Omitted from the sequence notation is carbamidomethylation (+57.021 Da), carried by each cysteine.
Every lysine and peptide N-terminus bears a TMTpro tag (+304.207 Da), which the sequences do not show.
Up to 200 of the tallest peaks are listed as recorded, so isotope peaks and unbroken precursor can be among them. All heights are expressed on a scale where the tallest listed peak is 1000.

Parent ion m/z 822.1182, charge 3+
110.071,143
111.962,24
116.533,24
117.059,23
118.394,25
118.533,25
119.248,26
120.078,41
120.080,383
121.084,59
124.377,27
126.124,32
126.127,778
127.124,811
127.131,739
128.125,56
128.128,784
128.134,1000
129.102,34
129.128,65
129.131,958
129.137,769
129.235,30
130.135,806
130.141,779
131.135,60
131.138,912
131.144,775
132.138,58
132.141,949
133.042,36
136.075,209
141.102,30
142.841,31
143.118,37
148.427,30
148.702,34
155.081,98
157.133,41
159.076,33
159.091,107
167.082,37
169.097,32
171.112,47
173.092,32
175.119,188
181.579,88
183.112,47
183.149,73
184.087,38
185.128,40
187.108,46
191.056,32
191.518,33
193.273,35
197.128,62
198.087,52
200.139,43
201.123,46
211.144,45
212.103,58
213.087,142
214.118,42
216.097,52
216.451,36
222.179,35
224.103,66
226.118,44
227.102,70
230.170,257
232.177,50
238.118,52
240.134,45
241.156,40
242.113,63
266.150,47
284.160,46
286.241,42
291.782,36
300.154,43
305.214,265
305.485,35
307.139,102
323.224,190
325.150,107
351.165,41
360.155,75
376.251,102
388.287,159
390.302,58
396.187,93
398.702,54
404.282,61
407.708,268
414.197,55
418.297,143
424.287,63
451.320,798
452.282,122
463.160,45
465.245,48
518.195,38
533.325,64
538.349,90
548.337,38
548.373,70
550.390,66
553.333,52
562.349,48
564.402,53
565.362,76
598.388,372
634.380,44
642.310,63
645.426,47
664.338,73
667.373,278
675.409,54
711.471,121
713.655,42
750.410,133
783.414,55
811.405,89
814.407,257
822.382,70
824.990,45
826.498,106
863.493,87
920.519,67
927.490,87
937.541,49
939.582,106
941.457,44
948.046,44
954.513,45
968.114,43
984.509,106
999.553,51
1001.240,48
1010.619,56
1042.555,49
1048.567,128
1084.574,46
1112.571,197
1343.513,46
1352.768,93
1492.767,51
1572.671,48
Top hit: FTNM[Oxidation]LGQPGSTALDLFK (0.99)
Modified residues: oxidation on M4
Calculated monoisotopic mass: 2463.3329 Da
Explained intensity: 69%
Backbone bonds with an ion: 13 of 16
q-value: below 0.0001
From protein: Pre-mRNA-processing factor 40 homolog A (Prpf40a, Q9R1C7)
Residues whose order the peaks leave open: P8-T11
Matched peaks:
y1: 451.320
y2: 598.388
y3: 711.471
y4: 826.498
y5: 939.582
y6: 1010.619
y10: 1352.768
b1: 452.282
b2: 553.333
b3: 667.373
b4: 814.407
b5: 927.490
b6: 984.509
b7: 1112.571
b4-CH4SO: 750.410
b5-CH4SO: 863.493
b6-CH4SO: 920.519
b7-CH4SO: 1048.567
a1: 424.287
a7: 1084.574
internal PGS-H2O: 224.103
internal PGS: 242.113
internal ALD: 300.154
internal PGSTA: 414.197
imm F: 120.080
tag ion: 305.214
reporter: 126.124
reporter: 126.127
reporter: 127.124
reporter: 127.131
reporter: 128.125
reporter: 128.128
reporter: 128.134
reporter: 129.128
reporter: 129.131
reporter: 129.137
reporter: 130.135
reporter: 130.141
reporter: 131.135
reporter: 131.138
reporter: 131.144
reporter: 132.138
reporter: 132.141
imm F M+1: 121.084

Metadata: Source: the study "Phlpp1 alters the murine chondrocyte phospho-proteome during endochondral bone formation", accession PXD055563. Sample species: Mus musculus. Sample details: material: chondrocytes; extract: total protein (unenriched); fraction: 05. Enzyme used for proteolysis: trypsin. The instrument used was Orbitrap Fusion Lumos.